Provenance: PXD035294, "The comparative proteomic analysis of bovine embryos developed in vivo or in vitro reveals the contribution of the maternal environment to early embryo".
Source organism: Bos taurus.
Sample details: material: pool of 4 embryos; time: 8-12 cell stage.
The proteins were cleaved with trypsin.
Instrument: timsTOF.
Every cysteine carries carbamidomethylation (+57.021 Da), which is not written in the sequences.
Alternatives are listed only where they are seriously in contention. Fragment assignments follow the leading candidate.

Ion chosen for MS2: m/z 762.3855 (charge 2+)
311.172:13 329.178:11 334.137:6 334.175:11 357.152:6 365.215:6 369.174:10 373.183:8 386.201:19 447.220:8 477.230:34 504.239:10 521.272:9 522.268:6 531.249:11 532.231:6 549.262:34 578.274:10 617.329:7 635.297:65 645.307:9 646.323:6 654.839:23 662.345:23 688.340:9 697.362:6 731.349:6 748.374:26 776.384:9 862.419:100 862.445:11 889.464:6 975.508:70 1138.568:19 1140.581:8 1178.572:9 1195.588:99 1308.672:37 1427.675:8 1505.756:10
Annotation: 311.172 = b3-H2O, 329.178 = b3, 334.175 = int. LGY, 369.174 = b4-NH3, 386.201 = b4, 477.230 = y4, 521.272 = a5, 531.249 = b5-H2O, 532.231 = b5-NH3, 549.262 = b5, 578.274 = y5, 635.297 = y6, 646.323 = y12-NH3(2+), 654.839 = y12(2+), 662.345 = b6, 731.349 = y7-NH3, 748.374 = y7, 776.384 = b7, 862.419 = y8, 889.464 = b8, 975.508 = y9, 1138.568 = y10, 1178.572 = y11-NH3, 1195.588 = y11, 1308.672 = y12
Hits:
1. NTLGYINLGTSENK - high
Modified residues: none | Elemental formula: C65H106N18O24 | Monoisotopic mass: 1522.7627 Da | Precursor mass error: -4.1 ppm | Intensity explained: 85% | Cleavages seen: 9 of 13 | From protein: 1-aminocyclopropane-1-carboxylate synthase homolog (inactive) like (ACCSL, A0AAA9T1J8) | Location: 303-316 | Organism: Bos taurus | Residues the ladder does not order: N1-T2, S11-K14